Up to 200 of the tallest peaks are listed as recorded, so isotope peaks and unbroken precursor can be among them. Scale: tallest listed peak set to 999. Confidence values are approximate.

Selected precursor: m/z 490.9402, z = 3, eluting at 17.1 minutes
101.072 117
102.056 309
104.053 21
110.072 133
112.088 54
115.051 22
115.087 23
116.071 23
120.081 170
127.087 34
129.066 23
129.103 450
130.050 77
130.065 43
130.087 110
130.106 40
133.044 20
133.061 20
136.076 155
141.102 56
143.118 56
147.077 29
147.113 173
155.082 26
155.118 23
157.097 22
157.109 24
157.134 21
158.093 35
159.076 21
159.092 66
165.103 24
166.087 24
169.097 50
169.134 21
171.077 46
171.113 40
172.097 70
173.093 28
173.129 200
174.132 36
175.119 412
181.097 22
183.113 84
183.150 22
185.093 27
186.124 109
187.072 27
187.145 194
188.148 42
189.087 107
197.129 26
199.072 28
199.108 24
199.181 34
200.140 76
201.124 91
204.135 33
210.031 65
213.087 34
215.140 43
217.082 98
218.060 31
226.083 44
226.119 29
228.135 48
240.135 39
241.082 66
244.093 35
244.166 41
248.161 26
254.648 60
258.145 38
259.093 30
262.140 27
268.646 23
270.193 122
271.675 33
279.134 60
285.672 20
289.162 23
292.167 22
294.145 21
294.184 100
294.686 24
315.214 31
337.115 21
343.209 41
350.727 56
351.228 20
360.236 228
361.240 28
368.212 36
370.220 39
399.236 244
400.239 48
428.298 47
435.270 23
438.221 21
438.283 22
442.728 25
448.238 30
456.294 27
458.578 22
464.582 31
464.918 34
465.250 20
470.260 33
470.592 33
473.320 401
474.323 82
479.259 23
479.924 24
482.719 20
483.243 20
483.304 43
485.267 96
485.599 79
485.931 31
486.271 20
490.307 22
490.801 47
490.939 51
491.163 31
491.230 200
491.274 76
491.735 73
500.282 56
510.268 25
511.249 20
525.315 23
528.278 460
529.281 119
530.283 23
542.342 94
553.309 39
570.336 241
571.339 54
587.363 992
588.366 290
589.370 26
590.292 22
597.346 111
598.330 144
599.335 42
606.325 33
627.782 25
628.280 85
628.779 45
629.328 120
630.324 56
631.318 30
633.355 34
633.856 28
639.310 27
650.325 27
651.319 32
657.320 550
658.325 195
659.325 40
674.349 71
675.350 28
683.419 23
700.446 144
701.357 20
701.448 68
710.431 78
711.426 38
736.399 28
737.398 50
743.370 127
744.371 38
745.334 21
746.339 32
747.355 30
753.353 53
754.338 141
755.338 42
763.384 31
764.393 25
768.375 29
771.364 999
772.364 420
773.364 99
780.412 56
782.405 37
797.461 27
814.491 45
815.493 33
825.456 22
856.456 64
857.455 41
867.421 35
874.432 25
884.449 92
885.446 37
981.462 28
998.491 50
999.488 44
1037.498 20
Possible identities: {"RLEEENINLK[Carbamidomethyl]R": "90%"}
Modifications: carbamidomethylation on K10
Calculated mass: 1469.7950 Da
Precursor error: +2.5 ppm
Bonds covered: 9 of 10
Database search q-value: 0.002
Stretches of unproven order: R1-L2
Marked peaks: 771.364 = b6, 587.363 = y4, 657.320 = b5, 528.278 = b4, 772.364 = b6 M+1, 175.119 = y1, 473.320 = y3, 102.056 = imm(E), 588.366 = y4 M+1, 399.236 = b3, 570.336 = y4-NH3, 360.236 = y2, 658.325 = b5 M+1, 700.446 = y5, 754.338 = b6-NH3, 743.370 = a6, 270.193 = b2, 629.328 = a5, 529.281 = b4 M+1, 294.184 = y4²⁺, 773.364 = b6 M+2, 485.267 = parent-NH3³⁺, 884.449 = b7, 474.323 = y3 M+1, 485.599 = parent-NH3³⁺ M+1, 491.274 = parent³⁺ M+1, 200.140 = NI-CO internal, 701.448 = y5 M+1, 241.082 = EE-H2O internal, 856.456 = a7, 500.282 = a4, 350.727 = y5²⁺, 112.088 = imm(R-NH3), 571.339 = y4-NH3 M+1, 753.353 = b6-H2O, 490.939 = parent³⁺, 998.491 = b8, 400.239 = b3 M+1, 228.135 = NI internal, 814.491 = y6, 999.488 = b8 M+1, 226.083 = EN-H2O internal, 755.338 = b6-NH3 M+1, 857.455 = a7 M+1, 343.209 = y2-NH3, 659.325 = b5 M+2, 744.371 = a6 M+1, 885.446 = b7 M+1, 244.093 = EN internal, 867.421 = b7-NH3, 158.093 = y1-NH3, 127.087 = b2-NH3²⁺, 815.493 = y6 M+1, 485.931 = parent-NH3³⁺ M+2, 259.093 = EE internal, 361.240 = y2 M+1, 981.462 = b8-NH3, 639.310 = b5-H2O, 456.294 = y3-NH3, 797.461 = y6-NH3, 589.370 = y4 M+2, 442.728 = b7²⁺, 510.268 = b4-H2O, 294.686 = y4²⁺ M+1, 157.109 = y1-H2O, 683.419 = y5-NH3, 530.283 = b4 M+2, 511.249 = b4-NH3, 285.672 = y4-NH3²⁺, 351.228 = y5²⁺ M+1

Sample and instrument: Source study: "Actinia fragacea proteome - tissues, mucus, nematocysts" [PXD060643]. Taxonomy: Actinia fragacea. Experimental condition: extract: SDT buffer protein extract, trypsin digest. Proteolysis was carried out with trypsin. Recorded with HCD fragmentation (instrument: Q Exactive HF).